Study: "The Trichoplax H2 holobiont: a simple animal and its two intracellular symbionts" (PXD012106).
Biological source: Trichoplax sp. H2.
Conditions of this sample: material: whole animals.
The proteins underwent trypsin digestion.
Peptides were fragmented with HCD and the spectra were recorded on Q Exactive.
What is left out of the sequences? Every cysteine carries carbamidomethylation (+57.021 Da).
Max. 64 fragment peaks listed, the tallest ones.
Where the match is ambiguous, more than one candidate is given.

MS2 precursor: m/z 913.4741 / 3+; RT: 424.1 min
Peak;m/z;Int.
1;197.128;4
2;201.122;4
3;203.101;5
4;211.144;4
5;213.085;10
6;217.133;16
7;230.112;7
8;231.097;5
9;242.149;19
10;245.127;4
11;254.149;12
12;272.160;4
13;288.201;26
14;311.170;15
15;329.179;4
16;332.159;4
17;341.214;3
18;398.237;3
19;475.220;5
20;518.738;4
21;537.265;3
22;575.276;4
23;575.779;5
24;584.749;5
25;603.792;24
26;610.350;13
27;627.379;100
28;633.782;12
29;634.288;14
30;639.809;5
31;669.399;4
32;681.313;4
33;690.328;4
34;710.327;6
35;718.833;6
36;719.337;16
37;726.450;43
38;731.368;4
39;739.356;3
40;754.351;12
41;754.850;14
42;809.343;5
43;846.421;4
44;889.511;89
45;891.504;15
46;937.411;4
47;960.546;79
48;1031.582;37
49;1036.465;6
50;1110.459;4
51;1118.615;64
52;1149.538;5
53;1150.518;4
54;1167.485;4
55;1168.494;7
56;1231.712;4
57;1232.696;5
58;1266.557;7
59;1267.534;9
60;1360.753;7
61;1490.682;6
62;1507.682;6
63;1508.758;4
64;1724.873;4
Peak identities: 288.201 -> y(2), 627.379 -> y(5), 726.450 -> y(6), 889.511 -> y(7), 960.546 -> y(8), 1031.582 -> y(9), 1118.615 -> y(10), 231.097 -> b(2), 475.220 -> b(4), 1110.459 -> b(10), 1167.485 -> b(11), 1266.557 -> b(12), 610.350 -> y(5)-17, 213.085 -> b(2)-18, 1490.682 -> b(15)-17, 203.101 -> a(2), 197.128 -> internal VP, 201.122 -> internal LS, 211.144 -> internal PL, 217.133 -> internal PF-28, 230.112 -> internal SAA, 242.149 -> internal LGA, 245.127 -> internal PF, 254.149 -> internal ALS-18, 272.160 -> internal ALS, 329.179 -> internal GALS, 332.159 -> internal PFS, 341.214 -> internal AGVL
Candidate: ETPFSNSFEAGVLGALSAAYVPLELR, 0.99
Modifications: none; Formula: C125H192N30O39; Precursor mass error: +1.5 ppm; Matched intensity: 69%; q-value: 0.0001; Stretches of unproven order: E1-T2, P3-F4, S5-A10, L13-L16, P22-E24, L25-R26